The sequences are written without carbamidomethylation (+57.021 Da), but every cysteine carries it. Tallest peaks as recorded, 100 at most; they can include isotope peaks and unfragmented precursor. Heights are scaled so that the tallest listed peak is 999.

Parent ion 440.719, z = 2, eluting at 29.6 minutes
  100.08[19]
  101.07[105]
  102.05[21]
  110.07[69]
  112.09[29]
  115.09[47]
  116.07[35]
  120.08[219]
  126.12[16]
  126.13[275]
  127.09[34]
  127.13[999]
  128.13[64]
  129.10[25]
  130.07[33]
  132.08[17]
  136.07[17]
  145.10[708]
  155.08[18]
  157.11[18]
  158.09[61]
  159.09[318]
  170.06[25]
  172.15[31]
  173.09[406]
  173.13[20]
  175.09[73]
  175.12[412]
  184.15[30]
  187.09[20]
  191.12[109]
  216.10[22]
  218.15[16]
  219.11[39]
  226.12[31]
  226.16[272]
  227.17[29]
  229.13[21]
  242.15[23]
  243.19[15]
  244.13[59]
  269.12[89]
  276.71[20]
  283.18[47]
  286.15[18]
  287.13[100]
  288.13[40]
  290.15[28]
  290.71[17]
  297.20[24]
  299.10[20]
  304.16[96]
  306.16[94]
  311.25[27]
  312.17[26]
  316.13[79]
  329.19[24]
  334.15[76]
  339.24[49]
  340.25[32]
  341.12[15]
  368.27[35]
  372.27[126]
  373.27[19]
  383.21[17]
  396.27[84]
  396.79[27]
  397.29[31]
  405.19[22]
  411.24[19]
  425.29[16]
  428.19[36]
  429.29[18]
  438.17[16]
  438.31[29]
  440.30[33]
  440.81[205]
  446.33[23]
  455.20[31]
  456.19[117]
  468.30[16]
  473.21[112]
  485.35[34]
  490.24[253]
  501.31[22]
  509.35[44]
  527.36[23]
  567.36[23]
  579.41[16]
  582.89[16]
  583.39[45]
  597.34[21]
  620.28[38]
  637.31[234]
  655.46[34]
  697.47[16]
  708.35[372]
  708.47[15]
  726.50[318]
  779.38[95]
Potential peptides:
- TAAFWER, probability 99%
Molecular formula: C41H57N11O11
Intensity explained: 49%
Cleavages seen: 6 of 6
Annotated peaks: [(102.05, "immonium E"), (112.09, "immonium R-NH3"), (120.08, "immonium F"), (145.10, "a2"), (155.08, "b2-H2O"), (157.11, "y1-H2O"), (158.09, "y1-NH3"), (159.09, "immonium W"), (173.09, "b2"), (175.12, "y1"), (191.12, "internal AF-CO"), (219.11, "internal AF"), (226.12, "b3-H2O"), (244.13, "b3"), (286.15, "y2-H2O"), (287.13, "y2-NH3"), (288.13, "internal WE-CO"), (290.15, "internal AAF"), (304.16, "y2"), (306.16, "internal FW-CO"), (316.13, "internal WE"), (334.15, "internal FW"), (405.19, "internal AFW"), (473.21, "y3-NH3"), (490.24, "y3"), (620.28, "y4-NH3"), (637.31, "y4"), (708.35, "y5"), (779.38, "y6")]

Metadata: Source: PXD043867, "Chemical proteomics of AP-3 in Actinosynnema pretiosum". Source species: Actinosynnema pretiosum. Recorded for this sample: strain: ATCC 31280; material: mycelium cell lysate; genotype: wild type; extract: photoaffinity probe pull-down, streptavidin enrichment; tmt mix: dead-YNE control probe (126) and QG-YNE AP-3 probe (127). The peptides result from digestion with trypsin. These are HCD spectra acquired on Orbitrap Fusion Lumos.